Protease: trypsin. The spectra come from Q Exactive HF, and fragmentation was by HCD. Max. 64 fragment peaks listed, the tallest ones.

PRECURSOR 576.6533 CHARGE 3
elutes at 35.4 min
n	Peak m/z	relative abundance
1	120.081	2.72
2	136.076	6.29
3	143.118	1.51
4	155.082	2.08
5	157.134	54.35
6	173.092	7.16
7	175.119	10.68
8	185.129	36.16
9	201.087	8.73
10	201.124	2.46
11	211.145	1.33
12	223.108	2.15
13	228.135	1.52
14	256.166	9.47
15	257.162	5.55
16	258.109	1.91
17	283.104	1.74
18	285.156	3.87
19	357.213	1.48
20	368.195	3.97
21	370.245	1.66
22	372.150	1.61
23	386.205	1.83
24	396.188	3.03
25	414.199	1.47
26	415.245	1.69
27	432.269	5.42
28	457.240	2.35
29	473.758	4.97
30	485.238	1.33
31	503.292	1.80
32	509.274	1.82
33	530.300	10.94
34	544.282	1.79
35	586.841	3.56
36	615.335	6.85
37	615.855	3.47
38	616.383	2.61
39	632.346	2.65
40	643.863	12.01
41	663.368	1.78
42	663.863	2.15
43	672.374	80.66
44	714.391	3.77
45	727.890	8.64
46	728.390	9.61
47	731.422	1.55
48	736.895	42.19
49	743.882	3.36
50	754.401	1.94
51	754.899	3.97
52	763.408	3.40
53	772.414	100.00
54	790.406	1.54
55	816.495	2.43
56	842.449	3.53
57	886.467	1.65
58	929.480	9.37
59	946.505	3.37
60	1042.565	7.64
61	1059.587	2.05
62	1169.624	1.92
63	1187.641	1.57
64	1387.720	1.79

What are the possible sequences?
  ALAEGGGILSQVAETRR, probability 99%

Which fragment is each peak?
772.414,y15++
672.374,y13++
157.134,a2+
736.895,y14++
185.129,b2+
643.863,y12++
530.300,y9++
175.119,y1+
728.390,y14-H2O++ 13C
256.166,b3+
929.480,y8-NH3+
201.087,AE internal
727.890,y14-H2O++
1042.565,y9-NH3+
173.092,AE-CO internal
432.269,y3+
473.758,y8++
285.156,GGGI internal
714.391,y6-NH3+
586.841,y10++
842.449,y7-NH3+
763.408,y15-H2O++
946.505,y8+
632.346,y5+
201.124,LS internal
663.863,y13-NH3++
1059.587,y9+
258.109,AEG internal
386.205,SQVA internal
544.282,y4-NH3+
663.368,y13-H2O++
415.245,y3-NH3+
731.422,y6+
228.135,QV internal

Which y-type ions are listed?
y1, y3, y5, y6, y8, y9, y10, y12, y13, y14 and y15.

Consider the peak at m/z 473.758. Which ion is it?
mz=473.758; ion=y8++; description=the last 8 residues (SQVAETRR), charge 2+

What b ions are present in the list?
b2 and b3.

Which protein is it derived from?
Laminin subunit beta-2 (LAMB2, A0A8D0Q8X1), residues 1554 to 1570 (other genes whose proteins hold it: 13).